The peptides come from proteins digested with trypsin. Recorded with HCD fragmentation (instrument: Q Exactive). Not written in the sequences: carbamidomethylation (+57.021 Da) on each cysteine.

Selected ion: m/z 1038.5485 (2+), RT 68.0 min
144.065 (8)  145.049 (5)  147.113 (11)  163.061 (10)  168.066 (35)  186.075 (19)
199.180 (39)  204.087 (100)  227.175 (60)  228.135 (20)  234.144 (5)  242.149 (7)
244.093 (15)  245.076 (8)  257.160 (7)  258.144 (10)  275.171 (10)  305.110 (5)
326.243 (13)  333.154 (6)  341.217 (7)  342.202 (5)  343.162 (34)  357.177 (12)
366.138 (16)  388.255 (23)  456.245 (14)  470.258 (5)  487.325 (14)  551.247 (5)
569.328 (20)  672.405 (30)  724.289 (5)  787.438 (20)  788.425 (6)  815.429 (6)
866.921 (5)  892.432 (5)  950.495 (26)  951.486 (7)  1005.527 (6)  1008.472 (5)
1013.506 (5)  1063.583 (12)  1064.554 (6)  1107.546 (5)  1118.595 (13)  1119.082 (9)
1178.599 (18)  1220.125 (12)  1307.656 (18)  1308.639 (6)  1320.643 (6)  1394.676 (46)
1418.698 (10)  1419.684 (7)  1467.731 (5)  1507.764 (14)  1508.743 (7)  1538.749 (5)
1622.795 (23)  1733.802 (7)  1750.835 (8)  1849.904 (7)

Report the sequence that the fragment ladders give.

Since the precursor at m/z 1038.5485 has charge 2+, its neutral mass is 2075.082 Da.

From a start of water plus a proton (19.018), the y ions read from the C-terminal end:
y1 147.113: +128.095 = K
y2 275.171: +128.058 = Q
y3 388.255: +113.084 = L/I
y4 487.325: +99.070 = V
y6 672.405: +185.080 = possibly A + N, or G + Q
y7 787.438: +115.033 = D
y8 950.495: +163.057 = Y
y9 1063.583: +113.088 = L/I
y10 1178.599: +115.016 = D
y11 1307.656: +129.057 = E
y12 1394.676: +87.020 = S
y13 1507.764: +113.088 = L/I
y14 1622.795: +115.031 = D
y15 1750.835: +128.040 = Q
y16 1849.904: +99.069 = V
Last y -> MH+ (whole peptide): 226.19 = a gap consistent with L/I + L/I

b ladder from the N-terminus, baseline proton = 1.007:
b2 227.175: +226.168 = a gap consistent with L/I + L/I
b3 326.243: +99.068 = V
b5 569.328: +243.085 = possibly D + Q, or E + N, or G + W
b? 1013.506: +444.178 = an open gap

Putting the steps together: <226.168>VQDLSEDLYD<185.080>VLQK. This is not a full sequence. Leu and Ile weigh the same, so both are written L.

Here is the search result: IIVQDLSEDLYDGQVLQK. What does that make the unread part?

226.168 = II (calculated 226.168)
185.080 = GQ (calculated 185.080)
Peptide mass: 2075.079 Da (calculated).

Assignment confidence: 99%
Ion assignments: b2 = 227.18 | y12 = 1394.68 | a2 = 199.18 | int VQD = 343.16 | y6 = 672.41 | y8 = 950.50 | y3 = 388.26 | y14 = 1622.80 | int VQ = 228.14 | y7 = 787.44 | b5 = 569.33 | y10 = 1178.60 | y11 = 1307.66 | int QD = 244.09 | y4 = 487.33 | y13 = 1507.76 | int IVQD = 456.25 | b3 = 326.24 | y9 = 1063.58 | int QDL = 357.18 | y1 = 147.11 | y2 = 275.17 | y2-NH3 = 258.14 | y15 = 1750.84 | int ED = 245.08 | int IVQ = 341.22 | y16 = 1849.90 | y15-NH3 = 1733.80 | int LQ = 242.15 | y2-H2O = 257.16 | b9 = 1013.51 | y15-H2O^2 = 866.92